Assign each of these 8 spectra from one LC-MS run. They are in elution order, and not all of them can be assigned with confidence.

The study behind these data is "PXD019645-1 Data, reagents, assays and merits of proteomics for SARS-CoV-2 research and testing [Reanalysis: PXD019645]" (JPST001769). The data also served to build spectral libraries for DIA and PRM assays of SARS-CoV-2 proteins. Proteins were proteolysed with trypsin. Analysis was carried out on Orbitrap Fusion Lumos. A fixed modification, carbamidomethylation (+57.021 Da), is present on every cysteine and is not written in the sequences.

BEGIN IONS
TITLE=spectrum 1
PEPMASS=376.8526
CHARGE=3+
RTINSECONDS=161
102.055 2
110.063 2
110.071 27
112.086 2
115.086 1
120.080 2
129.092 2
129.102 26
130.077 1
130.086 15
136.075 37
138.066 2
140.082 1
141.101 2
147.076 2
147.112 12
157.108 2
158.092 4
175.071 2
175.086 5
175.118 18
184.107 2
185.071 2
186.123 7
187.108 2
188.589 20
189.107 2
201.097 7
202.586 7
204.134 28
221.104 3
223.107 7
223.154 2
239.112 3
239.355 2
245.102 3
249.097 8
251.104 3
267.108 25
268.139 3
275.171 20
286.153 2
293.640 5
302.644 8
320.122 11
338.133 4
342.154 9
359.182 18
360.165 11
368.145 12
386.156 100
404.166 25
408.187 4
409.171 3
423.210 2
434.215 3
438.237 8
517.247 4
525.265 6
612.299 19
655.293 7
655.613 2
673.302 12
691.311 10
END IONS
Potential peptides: no peptide assigned

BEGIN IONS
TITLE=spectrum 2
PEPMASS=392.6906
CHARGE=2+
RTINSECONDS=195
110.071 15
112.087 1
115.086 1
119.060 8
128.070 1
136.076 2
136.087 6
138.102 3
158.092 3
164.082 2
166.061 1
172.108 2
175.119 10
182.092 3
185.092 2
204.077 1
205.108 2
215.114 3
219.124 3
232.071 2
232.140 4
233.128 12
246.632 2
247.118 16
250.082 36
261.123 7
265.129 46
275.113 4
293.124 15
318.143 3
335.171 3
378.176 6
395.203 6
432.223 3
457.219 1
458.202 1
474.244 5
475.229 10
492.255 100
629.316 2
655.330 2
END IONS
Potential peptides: unknown

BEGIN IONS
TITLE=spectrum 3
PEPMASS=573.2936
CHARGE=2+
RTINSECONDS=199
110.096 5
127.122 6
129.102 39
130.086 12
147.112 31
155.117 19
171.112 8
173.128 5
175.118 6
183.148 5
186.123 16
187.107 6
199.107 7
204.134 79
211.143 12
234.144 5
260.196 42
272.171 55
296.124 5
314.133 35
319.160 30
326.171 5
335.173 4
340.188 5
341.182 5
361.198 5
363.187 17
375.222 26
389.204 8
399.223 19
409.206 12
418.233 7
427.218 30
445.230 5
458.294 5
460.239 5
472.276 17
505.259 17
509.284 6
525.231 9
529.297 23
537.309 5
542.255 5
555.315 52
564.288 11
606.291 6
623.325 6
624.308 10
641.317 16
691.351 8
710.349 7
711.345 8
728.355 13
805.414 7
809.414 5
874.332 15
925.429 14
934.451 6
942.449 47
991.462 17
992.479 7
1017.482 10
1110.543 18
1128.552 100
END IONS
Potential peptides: unknown

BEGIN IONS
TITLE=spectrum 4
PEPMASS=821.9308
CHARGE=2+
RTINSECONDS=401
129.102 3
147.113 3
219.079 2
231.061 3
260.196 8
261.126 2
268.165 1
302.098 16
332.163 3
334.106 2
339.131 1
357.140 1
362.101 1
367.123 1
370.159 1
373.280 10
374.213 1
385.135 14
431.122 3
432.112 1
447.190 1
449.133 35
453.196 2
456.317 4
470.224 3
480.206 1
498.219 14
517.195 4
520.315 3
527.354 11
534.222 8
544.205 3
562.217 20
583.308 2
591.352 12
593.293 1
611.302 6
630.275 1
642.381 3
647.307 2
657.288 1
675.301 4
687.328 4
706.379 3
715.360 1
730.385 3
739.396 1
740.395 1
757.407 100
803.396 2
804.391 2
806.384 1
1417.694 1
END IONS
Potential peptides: unknown

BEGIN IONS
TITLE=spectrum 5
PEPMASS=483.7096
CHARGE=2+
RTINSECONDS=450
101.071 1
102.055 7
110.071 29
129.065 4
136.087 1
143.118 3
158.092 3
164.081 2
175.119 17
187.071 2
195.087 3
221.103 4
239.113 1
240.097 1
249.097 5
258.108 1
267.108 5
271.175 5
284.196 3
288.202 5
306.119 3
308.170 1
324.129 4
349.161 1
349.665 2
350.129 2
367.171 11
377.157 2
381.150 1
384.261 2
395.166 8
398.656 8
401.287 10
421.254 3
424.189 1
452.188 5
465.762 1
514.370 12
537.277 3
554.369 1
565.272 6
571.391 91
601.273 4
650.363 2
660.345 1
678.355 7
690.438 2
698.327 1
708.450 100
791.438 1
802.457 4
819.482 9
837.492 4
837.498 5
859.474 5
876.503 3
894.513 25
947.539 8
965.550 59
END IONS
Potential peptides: no peptide assigned

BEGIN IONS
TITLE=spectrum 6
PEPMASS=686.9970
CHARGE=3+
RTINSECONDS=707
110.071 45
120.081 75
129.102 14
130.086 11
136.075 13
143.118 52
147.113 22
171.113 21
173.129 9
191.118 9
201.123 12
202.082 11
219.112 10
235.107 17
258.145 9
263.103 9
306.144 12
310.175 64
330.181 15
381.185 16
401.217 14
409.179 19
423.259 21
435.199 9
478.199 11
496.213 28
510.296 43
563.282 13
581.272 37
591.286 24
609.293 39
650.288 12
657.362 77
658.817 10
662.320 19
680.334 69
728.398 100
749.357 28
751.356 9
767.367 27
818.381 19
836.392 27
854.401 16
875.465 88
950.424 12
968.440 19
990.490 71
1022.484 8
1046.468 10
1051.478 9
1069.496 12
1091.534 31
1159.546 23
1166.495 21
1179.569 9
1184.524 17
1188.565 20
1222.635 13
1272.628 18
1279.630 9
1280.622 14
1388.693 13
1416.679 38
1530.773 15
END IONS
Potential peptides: no confident match

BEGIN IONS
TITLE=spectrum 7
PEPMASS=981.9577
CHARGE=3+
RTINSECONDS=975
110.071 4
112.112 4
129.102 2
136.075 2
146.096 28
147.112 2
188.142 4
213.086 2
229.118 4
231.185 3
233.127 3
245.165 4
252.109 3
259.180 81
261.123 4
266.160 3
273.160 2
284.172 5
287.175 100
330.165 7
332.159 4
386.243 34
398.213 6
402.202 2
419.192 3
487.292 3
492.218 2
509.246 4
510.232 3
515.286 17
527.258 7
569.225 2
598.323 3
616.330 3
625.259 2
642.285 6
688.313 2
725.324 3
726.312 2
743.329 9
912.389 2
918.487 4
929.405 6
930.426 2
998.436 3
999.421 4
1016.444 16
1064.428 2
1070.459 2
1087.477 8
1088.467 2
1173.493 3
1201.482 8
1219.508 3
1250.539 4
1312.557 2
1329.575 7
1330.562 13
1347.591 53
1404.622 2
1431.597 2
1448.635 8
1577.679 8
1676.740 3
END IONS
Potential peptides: no reliable match

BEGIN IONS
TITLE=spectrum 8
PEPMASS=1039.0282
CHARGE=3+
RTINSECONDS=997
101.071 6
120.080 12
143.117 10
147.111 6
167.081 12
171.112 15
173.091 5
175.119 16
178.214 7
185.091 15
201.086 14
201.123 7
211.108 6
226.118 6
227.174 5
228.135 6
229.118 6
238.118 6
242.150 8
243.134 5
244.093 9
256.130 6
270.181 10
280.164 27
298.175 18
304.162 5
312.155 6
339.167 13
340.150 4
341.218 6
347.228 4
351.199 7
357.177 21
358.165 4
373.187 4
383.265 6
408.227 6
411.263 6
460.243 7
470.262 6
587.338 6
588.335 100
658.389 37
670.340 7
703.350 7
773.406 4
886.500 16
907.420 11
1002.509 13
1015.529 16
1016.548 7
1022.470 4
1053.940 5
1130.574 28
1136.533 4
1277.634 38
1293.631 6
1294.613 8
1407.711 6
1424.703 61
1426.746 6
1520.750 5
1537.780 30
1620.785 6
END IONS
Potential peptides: unknown